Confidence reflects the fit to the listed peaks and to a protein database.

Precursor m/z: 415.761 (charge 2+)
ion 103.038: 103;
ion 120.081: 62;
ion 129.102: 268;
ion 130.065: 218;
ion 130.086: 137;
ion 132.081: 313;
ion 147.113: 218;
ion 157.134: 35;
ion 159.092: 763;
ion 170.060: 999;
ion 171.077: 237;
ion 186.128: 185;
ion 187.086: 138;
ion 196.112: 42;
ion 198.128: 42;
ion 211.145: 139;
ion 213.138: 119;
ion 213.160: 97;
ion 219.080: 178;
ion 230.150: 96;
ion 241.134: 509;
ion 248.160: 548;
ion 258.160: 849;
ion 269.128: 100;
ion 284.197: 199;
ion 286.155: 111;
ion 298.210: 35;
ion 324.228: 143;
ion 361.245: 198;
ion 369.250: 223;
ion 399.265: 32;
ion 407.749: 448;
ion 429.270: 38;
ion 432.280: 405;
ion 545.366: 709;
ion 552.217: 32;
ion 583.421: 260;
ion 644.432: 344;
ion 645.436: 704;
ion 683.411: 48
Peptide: WVIALTK
Estimated confidence: near certain
Modified residues: none
Bonds covered: 6 of 6
Source protein: Dynein axonemal heavy chain 7 (Dhc36C, A0A6H2EJG3)
Position in protein: 2783-2789
Species: Drosophila melanogaster
Ion assignments: 147.113 y1 | 248.160 y2 | 361.245 y3 | 432.280 y4 | 545.366 y5 | 644.432 y6 | 286.155 b2 | 129.102 y1-H2O | 130.086 y1-NH3 | 230.150 y2-H2O | 258.160 a2 | 213.160 internal-VI | 284.197 internal-VIA | 298.210 internal-IAL | 159.092 Imm-W

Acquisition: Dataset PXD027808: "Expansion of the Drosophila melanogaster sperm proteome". The sample was obtained from Drosophila melanogaster. The sample: strain: w1118; material: sperm from seminal vesicles; time: 7 days old; medium: cornmeal medium. The protease here was trypsin. For these measurements the instrument was Q Exactive.